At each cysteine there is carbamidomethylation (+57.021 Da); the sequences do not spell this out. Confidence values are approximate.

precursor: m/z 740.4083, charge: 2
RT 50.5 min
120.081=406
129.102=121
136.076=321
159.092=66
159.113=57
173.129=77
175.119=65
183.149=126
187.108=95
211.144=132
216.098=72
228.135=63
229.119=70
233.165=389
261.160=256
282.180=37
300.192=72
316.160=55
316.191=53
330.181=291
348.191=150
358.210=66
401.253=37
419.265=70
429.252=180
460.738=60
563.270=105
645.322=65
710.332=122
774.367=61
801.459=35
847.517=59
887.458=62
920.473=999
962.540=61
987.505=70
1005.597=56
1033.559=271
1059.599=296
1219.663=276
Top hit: LFSVLPIFSEAEK, 99%
Mods: none | Chemical formula: C71H110N14O20 | Error: -0.0 ppm | Bond coverage: 6 of 12 | Source protein: Beta-klotho (KLB, Q86Z14) | Protein's organism: Homo sapiens | Residues whose order the peaks leave open: L1-F2, P6-I7, S9-K13
What each peak is: y8 920.473; imm F 120.081; a2 233.165; b3-H2O 330.181; y11 1219.663; y9 1033.559; b2 261.160; b4-H2O 429.252; b3 348.191; LP internal 211.144; LP-CO internal 183.149; y6 710.332; y1-H2O 129.102; y5 563.270; SV internal 187.108; SVL internal 300.192; PIF internal 358.210; PIFSEA internal 645.322; y8^2 460.738; SV-CO internal 159.113; SVL-H2O internal 282.180

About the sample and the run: The specimen is from Homo sapiens. Recorded for this sample: run type: fraction series; strain: Hep3B; material: cells; health: hepatocellular carcinoma; method: Q Exactive, data-dependent LC-MS/MS; fraction: fraction 19. Peptide fragmentation: HCD.